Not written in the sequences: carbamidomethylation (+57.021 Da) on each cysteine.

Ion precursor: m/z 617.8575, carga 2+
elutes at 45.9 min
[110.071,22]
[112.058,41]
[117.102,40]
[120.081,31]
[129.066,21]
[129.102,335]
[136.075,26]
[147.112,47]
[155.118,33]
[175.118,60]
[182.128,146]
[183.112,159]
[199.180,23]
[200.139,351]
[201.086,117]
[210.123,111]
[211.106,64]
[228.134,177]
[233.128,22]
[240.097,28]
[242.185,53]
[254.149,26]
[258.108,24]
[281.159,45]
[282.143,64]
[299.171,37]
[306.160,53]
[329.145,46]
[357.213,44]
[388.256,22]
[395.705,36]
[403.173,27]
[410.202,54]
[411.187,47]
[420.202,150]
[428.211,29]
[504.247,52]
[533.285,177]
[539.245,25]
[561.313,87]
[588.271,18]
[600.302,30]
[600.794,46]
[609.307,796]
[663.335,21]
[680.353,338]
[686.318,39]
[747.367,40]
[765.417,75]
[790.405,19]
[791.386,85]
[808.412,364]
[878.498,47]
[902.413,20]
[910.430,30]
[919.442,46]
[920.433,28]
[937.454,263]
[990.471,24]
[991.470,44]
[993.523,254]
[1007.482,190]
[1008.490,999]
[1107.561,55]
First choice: LKDLFTELQK (probable)
Molecular formula: C57H95N13O17; Mass error: +2.9 ppm; Explained intensity: 15%; Bond coverage: 6 of 9; Protein match: Integrin alpha-L (ITGAL, P20701); Position in protein: 320-329; Order not shown by the fragments: F5-E7, L8-Q9
Marked peaks: {"147.112": "y1 +K", "388.256": "y3 +LQ", "765.417": "y6 +FTE", "878.498": "y7 +L", "993.523": "y8 +D", "561.313": "y9²⁺ +K", "242.185": "b2 +LK", "357.213": "b3 +D", "129.102": "y1-H2O", "120.081": "imm F"}

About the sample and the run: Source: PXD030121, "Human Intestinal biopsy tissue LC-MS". The sample originates from Homo sapiens. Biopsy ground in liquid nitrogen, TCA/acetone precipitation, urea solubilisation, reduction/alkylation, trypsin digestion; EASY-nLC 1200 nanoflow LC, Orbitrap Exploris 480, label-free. Conditions of this sample: material: colon biopsy tissue; clinical group: severe ulcerative colitis; treatment: none (no infliximab history). Proteolysis: trypsin. Instrument: Orbitrap Exploris 480, HCD.